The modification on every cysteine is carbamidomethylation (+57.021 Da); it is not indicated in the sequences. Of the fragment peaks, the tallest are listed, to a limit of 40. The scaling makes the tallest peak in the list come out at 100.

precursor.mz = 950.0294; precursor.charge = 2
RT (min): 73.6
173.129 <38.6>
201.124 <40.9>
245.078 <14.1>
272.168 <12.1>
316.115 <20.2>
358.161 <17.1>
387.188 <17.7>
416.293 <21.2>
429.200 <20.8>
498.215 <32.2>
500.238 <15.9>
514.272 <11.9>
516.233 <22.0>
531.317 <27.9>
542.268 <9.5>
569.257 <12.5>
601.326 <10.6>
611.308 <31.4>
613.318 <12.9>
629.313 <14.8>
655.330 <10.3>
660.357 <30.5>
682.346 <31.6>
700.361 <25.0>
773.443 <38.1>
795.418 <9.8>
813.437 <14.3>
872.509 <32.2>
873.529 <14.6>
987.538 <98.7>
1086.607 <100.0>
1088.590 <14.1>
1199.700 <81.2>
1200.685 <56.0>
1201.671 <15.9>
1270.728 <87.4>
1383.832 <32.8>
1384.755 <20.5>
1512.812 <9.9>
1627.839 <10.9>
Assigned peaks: a2+ = 173.129 | b2+ = 201.124 | int(DE) = 245.078 | int(ADE) = 316.115 | int(DEL) = 358.161 | b4+ = 387.188 | y3+ = 416.293 | int(LADE) = 429.200 | b5-H2O+ = 498.215 | b5+ = 516.233 | y4+ = 531.317 | b6-H2O+ = 611.308 | b6+ = 629.313 | y5+ = 660.357 | b7-H2O+ = 682.346 | b7+ = 700.361 | y6+ = 773.443 | b8-H2O+ = 795.418 | b8+ = 813.437 | y7+ = 872.509 | y8+ = 987.538 | y9+ = 1086.607 | y10+ = 1199.700 | y11+ = 1270.728
Matches:
1. SLADELALVDVLEDK[Formyl]LK - highly likely, 90%
Modifications: formylation on K15
Error: +10.2 ppm
Explained intensity: 76%
From protein: L-lactate dehydrogenase B chain (LDHB, P07195)
Protein positions: 44-60
Order not fixed by the main ion series: S1-L2, A3-D4, K15-K17

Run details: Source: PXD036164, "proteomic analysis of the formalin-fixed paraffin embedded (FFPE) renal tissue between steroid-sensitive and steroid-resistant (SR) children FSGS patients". Sample: Homo sapiens. Proteins were digested with trypsin. Instrument used: Q Exactive HF. Fragmentation used: HCD.